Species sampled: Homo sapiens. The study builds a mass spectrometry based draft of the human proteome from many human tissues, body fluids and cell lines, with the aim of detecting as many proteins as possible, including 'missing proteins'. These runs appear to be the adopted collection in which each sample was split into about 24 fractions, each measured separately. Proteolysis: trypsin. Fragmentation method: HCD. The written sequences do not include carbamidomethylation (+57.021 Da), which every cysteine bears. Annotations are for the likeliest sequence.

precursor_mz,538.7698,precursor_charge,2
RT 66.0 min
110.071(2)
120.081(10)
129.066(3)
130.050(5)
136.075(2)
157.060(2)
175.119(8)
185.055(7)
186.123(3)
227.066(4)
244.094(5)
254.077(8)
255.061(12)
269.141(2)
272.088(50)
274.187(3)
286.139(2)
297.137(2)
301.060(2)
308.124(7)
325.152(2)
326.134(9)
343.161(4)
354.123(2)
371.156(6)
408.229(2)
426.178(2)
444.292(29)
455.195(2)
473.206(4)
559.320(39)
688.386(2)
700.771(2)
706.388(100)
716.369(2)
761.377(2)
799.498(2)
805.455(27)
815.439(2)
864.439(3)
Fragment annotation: y6 = 706.388, b2 = 272.088, y5 = 559.320, y4 = 444.292, y7 = 805.455, b2-NH3 = 255.061, F immonium = 120.081, y1 = 175.119, b2-H2O = 254.077, b3 = 371.156, a1 = 130.050, a2 = 244.094, a3 = 343.161, y2 = 274.187, int. DGL = 286.139
Potential peptides:
- [+42.0106]-DNVFDGLVR - confident
PTMs: acetylation on the N-terminus; Error: -4.4 ppm; Explained intensity: 81%; Cleavages seen: 6 of 8; Protein match: Apolipoprotein B-100 (APOB, P04114); Position in protein: 4169-4177; Organism: Homo sapiens; Observed mass: 1075.525 Da